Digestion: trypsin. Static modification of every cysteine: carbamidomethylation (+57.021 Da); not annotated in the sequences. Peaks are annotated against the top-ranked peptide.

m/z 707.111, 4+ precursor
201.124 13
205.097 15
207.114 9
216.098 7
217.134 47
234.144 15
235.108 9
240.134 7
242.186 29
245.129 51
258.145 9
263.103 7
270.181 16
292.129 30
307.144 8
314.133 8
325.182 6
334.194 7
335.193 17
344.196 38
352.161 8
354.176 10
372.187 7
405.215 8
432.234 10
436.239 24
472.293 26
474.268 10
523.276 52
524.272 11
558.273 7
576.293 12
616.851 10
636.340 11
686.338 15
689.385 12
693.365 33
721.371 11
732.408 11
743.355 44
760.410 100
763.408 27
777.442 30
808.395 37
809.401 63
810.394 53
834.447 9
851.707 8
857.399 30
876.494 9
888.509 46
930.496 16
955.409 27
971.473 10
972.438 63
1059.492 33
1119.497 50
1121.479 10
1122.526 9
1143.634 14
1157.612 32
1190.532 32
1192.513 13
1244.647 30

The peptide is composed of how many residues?
It has 25 residues.

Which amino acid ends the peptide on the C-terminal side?
K, lysine.

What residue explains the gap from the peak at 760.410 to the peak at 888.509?
A gap of 128.099 fits lysine (K), residue mass 128.095.

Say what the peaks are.
205.097 (int. FG) | 216.098 (int. GSA) | 234.144 (y2) | 235.108 (int. FD-28) | 242.186 (int. IK) | 245.129 (b4^2+) | 263.103 (int. FD) | 292.129 (int. YQ) | 335.193 (y3) | 344.196 (int. PFV) | 372.187 (y7^2+) | 405.215 (int. YQI) | 432.234 (b3) | 436.239 (y4) | 472.293 (int. KPFV) | 523.276 (y5) | 524.272 (y5 13C) | 558.273 (b5-18) | 576.293 (b5) | 686.338 (y6) | 732.408 (a7) | 743.355 (y7) | 760.410 (b7) | 857.399 (y8) | 888.509 (b8) | 955.409 (y9-17) | 972.438 (y9) | 1119.497 (y10) | 1190.532 (y11)

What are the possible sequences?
{"RQFGSAIKPFVYQIAFDNGYSTTSK": "99%"}

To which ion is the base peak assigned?
What appears at m/z 760.410 is b7, namely the first 7 residues (RQFGSAI), charge 1+.